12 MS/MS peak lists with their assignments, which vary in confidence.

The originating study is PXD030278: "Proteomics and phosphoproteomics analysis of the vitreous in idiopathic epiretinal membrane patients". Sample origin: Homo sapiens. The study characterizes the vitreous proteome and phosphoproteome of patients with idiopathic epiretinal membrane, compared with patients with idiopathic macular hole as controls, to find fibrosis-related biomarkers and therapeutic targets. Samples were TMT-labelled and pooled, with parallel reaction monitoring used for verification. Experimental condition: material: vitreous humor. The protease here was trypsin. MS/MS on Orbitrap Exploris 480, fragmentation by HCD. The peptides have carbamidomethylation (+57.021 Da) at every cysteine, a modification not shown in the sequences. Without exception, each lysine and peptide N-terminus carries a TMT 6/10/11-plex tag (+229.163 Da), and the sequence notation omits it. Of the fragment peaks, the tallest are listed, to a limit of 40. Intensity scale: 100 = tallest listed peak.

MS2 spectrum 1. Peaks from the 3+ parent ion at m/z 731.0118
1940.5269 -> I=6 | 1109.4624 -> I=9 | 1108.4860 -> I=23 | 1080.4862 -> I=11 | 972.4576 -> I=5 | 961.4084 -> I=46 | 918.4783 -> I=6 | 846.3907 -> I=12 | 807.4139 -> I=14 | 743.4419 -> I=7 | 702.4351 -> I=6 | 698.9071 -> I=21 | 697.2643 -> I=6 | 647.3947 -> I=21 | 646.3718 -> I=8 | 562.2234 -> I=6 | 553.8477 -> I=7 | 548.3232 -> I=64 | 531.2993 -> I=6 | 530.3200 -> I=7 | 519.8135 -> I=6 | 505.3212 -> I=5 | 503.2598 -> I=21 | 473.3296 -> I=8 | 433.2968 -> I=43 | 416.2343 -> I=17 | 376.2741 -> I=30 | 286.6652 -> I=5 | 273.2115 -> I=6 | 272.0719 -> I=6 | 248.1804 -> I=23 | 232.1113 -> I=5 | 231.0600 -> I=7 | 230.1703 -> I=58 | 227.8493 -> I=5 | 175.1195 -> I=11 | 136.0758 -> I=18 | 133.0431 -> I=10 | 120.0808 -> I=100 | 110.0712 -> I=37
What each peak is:
Imm-F 120.0808
Imm-C(cam) 133.0431
cleaved tag 230.1703
DD internal 231.0600
a1 273.2115
y1 376.2741
b2 416.2343
y2 433.2968
b3 503.2598
y3-NH3 531.2993
y3 548.3232
y4 647.3947
y5 807.4139
b6 846.3907
b7 961.4084
a8 1080.4862
b8 1108.4860
Best hit: ADSPMDDFFQCVN[Deamidated]GK at M+1
Certainty: 90%
Not ruled out: none

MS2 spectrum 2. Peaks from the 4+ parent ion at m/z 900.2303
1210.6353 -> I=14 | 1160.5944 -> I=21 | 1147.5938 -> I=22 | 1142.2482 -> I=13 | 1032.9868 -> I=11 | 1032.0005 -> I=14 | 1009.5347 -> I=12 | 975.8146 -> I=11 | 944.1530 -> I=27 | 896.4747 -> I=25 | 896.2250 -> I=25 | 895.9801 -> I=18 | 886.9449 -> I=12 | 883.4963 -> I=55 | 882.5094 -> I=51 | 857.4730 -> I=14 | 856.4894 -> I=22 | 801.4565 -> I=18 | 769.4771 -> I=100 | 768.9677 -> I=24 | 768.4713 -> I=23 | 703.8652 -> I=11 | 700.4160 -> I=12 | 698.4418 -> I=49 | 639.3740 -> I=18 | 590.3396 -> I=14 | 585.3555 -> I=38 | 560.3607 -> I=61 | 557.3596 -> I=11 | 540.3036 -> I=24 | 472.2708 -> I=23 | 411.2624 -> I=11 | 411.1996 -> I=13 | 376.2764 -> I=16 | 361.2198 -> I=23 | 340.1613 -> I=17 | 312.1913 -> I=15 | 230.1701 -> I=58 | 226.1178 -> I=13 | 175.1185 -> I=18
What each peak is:
cleaved tag 230.1701
TLP internal 312.1913
PQN internal 340.1613
y1 376.2764
APQN internal 411.1996
b2 472.2708
a3 557.3596
y3 560.3607
b3 585.3555
b4 698.4418
y9 2+ 768.4713
y9 2+ iso1 768.9677
b5 769.4771
parent-NH3 4+ 895.9801
parent-NH3 4+ iso1 896.2250
parent-NH3 4+ iso2 896.4747
y16 2+ 1160.5944
Best hit: QNLLAPQNAVSSEETNDFKQETLPSK + a sodium ion in place of a proton (+21.982 Da) (site open)
Certainty: 40%
Not ruled out: none

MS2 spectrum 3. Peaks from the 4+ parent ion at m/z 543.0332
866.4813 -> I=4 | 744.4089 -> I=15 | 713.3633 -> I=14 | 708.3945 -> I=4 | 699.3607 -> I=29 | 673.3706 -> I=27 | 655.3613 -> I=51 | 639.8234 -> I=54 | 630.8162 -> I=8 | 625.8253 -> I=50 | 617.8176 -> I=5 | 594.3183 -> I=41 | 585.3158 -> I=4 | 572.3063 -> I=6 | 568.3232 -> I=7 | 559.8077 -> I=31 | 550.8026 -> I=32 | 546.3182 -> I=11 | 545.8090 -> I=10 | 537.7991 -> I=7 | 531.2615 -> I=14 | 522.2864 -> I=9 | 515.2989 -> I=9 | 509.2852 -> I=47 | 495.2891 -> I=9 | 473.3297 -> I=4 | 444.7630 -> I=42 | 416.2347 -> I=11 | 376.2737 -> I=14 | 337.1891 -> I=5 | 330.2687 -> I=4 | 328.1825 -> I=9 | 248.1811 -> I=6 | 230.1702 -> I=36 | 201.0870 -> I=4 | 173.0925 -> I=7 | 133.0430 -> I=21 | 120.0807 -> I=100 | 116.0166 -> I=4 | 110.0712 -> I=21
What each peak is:
Imm-F 120.0807
Imm-C(cam) 133.0430
cleaved tag 230.1702
y4-H2O 2+ 328.1825
y4 2+ 337.1891
y1 376.2737
b2 416.2347
b4 2+ 444.7630
b5 2+ 509.2852
b3 531.2615
b6-H2O 2+ 550.8026
b6 2+ 559.8077
b7-H2O 2+ 630.8162
b7 2+ 639.8234
y4-H2O 655.3613
y4 673.3706
b8 2+ 713.3633
y5 744.4089
Best hit: ADDKETCFAE[Dehydrated]EGK
Certainty: 45%
Not ruled out: ADDKETCFAEE[Dehydrated]GK (confidence 45%)
The fragments leave the site open.

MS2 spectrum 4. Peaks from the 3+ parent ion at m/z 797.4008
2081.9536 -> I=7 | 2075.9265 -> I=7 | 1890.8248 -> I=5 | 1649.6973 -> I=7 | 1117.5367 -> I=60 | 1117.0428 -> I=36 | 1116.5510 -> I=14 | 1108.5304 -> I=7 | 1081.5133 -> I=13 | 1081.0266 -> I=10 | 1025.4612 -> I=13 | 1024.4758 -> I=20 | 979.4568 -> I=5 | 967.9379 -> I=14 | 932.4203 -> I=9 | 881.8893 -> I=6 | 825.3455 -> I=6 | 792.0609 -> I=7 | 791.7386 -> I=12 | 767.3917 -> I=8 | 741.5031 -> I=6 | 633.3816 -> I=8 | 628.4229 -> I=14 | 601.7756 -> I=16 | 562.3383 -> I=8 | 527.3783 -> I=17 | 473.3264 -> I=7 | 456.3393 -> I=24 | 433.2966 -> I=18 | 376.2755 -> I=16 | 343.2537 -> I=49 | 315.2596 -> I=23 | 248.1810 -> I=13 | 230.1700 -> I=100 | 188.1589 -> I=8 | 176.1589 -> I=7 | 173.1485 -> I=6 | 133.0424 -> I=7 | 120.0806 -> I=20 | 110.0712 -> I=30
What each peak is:
Imm-C(cam) 133.0424
cleaved tag 230.1700
a1 315.2596
b1 343.2537
y1 376.2755
y2 433.2966
b2 456.3393
b3 527.3783
y3 562.3383
b4 628.4229
y4 633.3816
b5 741.5031
parent-NH3 3+ 791.7386
y12 2+ 825.3455
y13 2+ 881.8893
y14 2+ 932.4203
y15 2+ 967.9379
y16 2+ 1024.4758
y7 1081.5133
y12 1649.6973
Best hit: LLATLCSAEVCQCAEGK with a sodium ion in place of a proton (+21.982 Da) (unlocalised)
Certainty: 90%
Not ruled out: none

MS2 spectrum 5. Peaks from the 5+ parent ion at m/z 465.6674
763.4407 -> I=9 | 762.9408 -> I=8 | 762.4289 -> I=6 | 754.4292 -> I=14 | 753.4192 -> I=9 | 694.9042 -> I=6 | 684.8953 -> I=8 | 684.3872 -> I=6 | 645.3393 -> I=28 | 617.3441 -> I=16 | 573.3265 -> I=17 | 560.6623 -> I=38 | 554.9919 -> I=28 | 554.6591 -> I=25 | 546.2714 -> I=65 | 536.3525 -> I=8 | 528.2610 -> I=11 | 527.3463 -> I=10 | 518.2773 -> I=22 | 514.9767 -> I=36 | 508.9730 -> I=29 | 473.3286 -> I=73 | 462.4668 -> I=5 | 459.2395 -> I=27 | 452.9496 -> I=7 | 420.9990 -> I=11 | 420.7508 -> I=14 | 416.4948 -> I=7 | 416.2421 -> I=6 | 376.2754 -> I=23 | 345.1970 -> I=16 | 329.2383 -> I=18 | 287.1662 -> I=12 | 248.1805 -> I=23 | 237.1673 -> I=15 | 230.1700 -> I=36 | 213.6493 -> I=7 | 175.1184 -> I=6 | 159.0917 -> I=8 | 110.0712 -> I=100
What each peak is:
Imm-H 110.0712
Imm-W 159.0917
cleaved tag 230.1700
y2 2+ 237.1673
b1 345.1970
y1 376.2754
y7 3+ 452.9496
b2 459.2395
y2 473.3286
y8 3+ 514.9767
a3 518.2773
b3-H2O 528.2610
y5 2+ 536.3525
b3 546.2714
y9 3+ 560.6623
a4 617.3441
b4 645.3393
y8-NH3 2+ 763.4407
Best hit: DNSVHWERP[Oxidation]QKPK
Certainty: 55%
Not ruled out: DNSVHW[Oxidation]ERPQKPK (confidence 15%)
The fragments leave the site open.

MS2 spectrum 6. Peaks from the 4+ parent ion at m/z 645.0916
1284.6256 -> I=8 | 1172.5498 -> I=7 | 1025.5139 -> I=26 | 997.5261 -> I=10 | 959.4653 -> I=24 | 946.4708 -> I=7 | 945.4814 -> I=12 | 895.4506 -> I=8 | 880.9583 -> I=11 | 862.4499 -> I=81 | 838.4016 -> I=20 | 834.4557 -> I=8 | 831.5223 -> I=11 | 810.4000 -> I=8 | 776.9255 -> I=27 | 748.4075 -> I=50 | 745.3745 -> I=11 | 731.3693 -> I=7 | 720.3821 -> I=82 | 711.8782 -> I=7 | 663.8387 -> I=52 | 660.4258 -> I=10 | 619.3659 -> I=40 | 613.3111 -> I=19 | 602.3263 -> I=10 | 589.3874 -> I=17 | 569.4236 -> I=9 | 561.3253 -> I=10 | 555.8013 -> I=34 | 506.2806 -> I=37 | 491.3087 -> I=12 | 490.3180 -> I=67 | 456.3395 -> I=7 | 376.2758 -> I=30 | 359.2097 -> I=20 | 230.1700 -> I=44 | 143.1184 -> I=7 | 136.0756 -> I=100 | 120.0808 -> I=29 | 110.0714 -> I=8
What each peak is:
Imm-F 120.0808
Imm-Y 136.0756
cleaved tag 230.1700
b1 359.2097
y1 376.2758
y2 490.3180
b2 506.2806
y3 589.3874
y9 2+ 613.3111
b3 619.3659
y4 660.4258
y10 2+ 663.8387
y11 2+ 720.3821
b4 748.4075
y12 2+ 776.9255
a5 834.4557
b5 862.4499
b6 1025.5139
Best hit: EFLENYLLTDEGLEAVNK with a sodium ion in place of a proton (+21.982 Da) (unlocalised)
Certainty: 90%
Not ruled out: none

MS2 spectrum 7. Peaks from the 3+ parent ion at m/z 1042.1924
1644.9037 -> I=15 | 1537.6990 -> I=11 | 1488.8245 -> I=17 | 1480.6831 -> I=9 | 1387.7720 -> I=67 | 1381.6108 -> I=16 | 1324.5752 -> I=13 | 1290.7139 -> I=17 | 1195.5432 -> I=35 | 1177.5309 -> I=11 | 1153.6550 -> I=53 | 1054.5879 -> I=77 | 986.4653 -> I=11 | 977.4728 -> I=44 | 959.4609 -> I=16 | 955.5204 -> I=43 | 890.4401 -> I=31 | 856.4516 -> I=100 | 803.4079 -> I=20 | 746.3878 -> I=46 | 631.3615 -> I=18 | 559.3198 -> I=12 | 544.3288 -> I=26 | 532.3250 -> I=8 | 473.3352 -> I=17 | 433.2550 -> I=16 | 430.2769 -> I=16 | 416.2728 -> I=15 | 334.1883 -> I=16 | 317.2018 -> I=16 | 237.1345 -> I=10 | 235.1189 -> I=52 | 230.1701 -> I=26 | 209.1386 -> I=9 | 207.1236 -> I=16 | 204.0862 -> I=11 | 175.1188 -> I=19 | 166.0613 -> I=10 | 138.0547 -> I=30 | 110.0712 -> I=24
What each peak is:
Imm-H 110.0712
y1 175.1188
PH-CO internal 207.1236
HV-CO internal 209.1386
cleaved tag 230.1701
PH internal 235.1189
HV internal 237.1345
b1 317.2018
PHV internal 334.1883
b2 416.2728
y4 430.2769
PHVV internal 433.2550
PHVVV internal 532.3250
b4 544.3288
y5 559.3198
b5 631.3615
b6 746.3878
b7 803.4079
y8 856.4516
b8 890.4401
y9 955.5204
b9-H2O 959.4609
b9 977.4728
b18 2+ 986.4653
y10 1054.5879
y11 1153.6550
b10-H2O 1177.5309
b10 1195.5432
y12 1290.7139
b11 1324.5752
b12 1381.6108
y13 1387.7720
b13 1480.6831
y14 1488.8245
b14 1537.6990
y16 1644.9037
Best hit: SVGASDGSSW[Dioxidation]EGVGVTPHVVVPAEEALAR
Certainty: 90%
Not ruled out: none

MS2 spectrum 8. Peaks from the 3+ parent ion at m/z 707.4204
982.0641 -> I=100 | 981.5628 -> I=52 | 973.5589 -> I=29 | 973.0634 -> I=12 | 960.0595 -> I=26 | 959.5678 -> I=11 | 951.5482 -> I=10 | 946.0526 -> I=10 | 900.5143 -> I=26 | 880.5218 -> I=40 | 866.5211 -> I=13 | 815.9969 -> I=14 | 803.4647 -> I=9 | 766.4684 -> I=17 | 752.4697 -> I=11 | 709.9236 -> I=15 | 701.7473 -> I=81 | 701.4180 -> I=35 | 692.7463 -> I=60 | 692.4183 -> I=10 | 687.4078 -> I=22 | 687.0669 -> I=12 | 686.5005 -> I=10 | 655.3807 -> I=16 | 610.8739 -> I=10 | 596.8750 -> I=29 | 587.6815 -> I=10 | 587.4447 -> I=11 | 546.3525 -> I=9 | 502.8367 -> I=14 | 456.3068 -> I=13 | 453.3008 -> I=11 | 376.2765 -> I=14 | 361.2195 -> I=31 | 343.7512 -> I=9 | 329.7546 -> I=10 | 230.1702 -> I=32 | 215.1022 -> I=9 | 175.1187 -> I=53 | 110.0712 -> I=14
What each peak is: none
Best hit: no confident match

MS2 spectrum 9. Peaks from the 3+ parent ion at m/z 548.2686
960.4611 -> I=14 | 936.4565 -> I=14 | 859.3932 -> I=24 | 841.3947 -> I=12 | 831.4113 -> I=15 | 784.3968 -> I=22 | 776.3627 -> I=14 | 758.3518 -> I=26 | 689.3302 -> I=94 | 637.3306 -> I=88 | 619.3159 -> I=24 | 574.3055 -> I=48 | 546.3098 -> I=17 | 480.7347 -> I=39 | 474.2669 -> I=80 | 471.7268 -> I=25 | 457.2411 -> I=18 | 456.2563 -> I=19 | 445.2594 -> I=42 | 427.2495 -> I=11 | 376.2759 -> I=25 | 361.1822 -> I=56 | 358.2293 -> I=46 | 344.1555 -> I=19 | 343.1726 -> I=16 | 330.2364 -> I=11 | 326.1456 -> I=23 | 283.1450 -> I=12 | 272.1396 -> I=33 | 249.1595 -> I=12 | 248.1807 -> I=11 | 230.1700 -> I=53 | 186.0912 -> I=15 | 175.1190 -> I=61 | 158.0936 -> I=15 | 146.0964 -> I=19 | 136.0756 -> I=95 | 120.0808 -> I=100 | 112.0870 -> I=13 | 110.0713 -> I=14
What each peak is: none
Best hit: unidentified

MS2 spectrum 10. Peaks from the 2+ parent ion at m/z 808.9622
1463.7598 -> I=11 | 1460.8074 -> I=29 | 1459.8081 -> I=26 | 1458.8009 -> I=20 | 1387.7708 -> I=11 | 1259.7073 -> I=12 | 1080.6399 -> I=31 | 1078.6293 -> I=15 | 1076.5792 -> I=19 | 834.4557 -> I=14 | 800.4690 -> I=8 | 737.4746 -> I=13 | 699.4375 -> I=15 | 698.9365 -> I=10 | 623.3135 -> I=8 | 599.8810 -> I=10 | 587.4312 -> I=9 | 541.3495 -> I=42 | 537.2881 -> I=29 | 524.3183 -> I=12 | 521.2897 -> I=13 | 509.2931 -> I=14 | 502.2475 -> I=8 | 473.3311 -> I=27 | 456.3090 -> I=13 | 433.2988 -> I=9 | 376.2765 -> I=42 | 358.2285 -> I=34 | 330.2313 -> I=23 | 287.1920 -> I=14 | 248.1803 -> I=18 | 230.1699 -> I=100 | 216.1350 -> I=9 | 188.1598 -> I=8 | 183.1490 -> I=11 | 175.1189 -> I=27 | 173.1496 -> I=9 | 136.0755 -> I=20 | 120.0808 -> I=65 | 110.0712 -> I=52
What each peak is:
Imm-Y 136.0755
y1 175.1189
cleaved tag 230.1699
b1 287.1920
a2 330.2313
b2 358.2285
b3 521.2897
y5-NH3 524.3183
y5 541.3495
b6 834.4557
b8 1076.5792
y10-H2O 1078.6293
y11 1259.7073
Best hit: GAYP[Oxidation]LSIEPIGVR
Certainty: 30%
Not ruled out: none

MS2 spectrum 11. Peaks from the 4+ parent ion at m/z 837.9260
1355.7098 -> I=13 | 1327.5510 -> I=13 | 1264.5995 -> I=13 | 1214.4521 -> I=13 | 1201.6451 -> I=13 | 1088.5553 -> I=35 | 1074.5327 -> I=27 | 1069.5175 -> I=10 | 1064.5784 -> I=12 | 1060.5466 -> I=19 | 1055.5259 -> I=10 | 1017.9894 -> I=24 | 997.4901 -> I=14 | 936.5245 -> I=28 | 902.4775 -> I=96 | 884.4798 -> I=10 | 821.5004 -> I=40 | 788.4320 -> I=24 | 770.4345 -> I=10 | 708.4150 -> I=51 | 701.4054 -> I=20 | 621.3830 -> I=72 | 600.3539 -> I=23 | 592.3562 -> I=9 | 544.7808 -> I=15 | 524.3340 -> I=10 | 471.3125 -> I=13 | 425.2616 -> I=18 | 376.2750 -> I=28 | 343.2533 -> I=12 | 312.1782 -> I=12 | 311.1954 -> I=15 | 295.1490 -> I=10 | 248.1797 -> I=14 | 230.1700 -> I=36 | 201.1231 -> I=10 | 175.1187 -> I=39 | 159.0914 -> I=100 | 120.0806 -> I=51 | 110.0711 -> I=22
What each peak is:
Imm-H 110.0711
Imm-F 120.0806
Imm-W 159.0914
y1 175.1187
LS internal 201.1231
cleaved tag 230.1700
y2-NH3 295.1490
y5 2+ 311.1954
y2 312.1782
b1 343.2533
y3 425.2616
b2 471.3125
y4 524.3340
b3 600.3539
y5 621.3830
b4 701.4054
y6 708.4150
b5 788.4320
y7 821.5004
b6 902.4775
y8 936.5245
y18 2+ 1017.9894
y9 1064.5784
y19 2+ 1074.5327
b7 1088.5553
b8 1201.6451
y12 1355.7098
Best hit: LQETSNWLLSQQQADGSFQDLSPVIHR, carrying a sodium ion in place of a proton (+21.982 Da) at an undetermined site
Certainty: 90%
Not ruled out: none

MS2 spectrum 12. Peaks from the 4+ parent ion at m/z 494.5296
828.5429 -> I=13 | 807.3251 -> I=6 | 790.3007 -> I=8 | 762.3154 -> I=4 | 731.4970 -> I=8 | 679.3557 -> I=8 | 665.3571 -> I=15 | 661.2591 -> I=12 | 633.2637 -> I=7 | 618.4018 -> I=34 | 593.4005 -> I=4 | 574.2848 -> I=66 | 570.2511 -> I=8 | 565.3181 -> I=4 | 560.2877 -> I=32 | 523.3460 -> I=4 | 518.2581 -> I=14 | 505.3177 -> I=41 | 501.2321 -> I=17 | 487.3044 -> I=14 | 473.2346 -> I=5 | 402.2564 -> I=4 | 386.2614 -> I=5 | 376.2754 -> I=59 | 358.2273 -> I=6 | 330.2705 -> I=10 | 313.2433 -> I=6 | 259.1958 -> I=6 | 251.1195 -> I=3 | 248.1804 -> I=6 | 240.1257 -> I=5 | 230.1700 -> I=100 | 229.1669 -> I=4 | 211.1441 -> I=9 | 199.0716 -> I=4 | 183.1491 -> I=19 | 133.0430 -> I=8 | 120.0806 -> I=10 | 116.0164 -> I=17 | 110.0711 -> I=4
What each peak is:
Imm-C(cam) 133.0430
PL-CO internal 183.1491
PL internal 211.1441
cleaved tag 230.1700
y1 376.2754
a2 473.2346
y2-H2O 487.3044
b2 501.2321
y2 505.3177
b5 2+ 574.2848
y6 2+ 593.4005
y3 618.4018
a3 633.2637
b3 661.2591
b7 2+ 679.3557
a4 762.3154
b4 790.3007
y5 828.5429
Best hit: E[Dehydrated]CCEKPLLEK
Certainty: 90%
Not ruled out: none